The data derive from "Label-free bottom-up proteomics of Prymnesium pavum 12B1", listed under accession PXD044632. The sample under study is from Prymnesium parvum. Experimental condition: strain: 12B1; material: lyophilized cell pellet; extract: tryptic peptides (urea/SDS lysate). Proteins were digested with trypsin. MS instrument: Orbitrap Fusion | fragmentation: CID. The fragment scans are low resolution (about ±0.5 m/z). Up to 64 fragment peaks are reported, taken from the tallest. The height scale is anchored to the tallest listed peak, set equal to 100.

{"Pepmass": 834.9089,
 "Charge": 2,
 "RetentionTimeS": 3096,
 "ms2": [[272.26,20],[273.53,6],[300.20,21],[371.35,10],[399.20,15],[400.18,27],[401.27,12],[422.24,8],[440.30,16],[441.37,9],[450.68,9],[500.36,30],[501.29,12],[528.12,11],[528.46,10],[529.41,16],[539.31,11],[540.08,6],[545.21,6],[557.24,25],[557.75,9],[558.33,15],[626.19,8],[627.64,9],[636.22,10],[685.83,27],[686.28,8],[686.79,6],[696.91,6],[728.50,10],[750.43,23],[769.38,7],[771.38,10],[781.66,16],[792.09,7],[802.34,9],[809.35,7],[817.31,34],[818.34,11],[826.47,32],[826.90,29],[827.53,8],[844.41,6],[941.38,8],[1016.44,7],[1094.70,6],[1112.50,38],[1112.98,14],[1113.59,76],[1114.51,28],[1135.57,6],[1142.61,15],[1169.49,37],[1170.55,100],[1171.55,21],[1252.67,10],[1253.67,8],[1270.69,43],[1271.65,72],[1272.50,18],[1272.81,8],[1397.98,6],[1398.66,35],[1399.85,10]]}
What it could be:
1. AVEVTGPN[Deamidated]GDTVQGAPR [95%]
Modifications: deamidation on N8; Elemental formula: C69H113N21O27; Theoretical neutral mass: 1667.8115 Da; Precursor mass error: -4.9 ppm; Intensity explained: 34%; Backbone bonds with an ion: 9 of 16; Protein: CSD domain-containing protein (AB1Y20_005265, A0AB34J5C2); Protein positions: 162-178; Protein's organism: Prymnesium parvum; Neutral mass: 1667.803 Da
Peak annotations: y4 (400.18), y5 (528.12), y7 (728.50), y8++ (422.24), y9++ (450.68), y11 (1112.50), y12 (1169.49), y13 (1270.69), b3 (300.20), b4 (399.20), b5 (500.36), b6 (557.24), b8 (769.38), b10 (941.38), y11-H2O (1094.70), b6-H2O (539.31), b9-NH3 (809.35), a4 (371.35), a6 (529.41), y2 or a3 (272.26), b7-H2O or y13++ (636.22), b13-NH3 or y13-H2O (1252.67), b5 M+1 (501.29)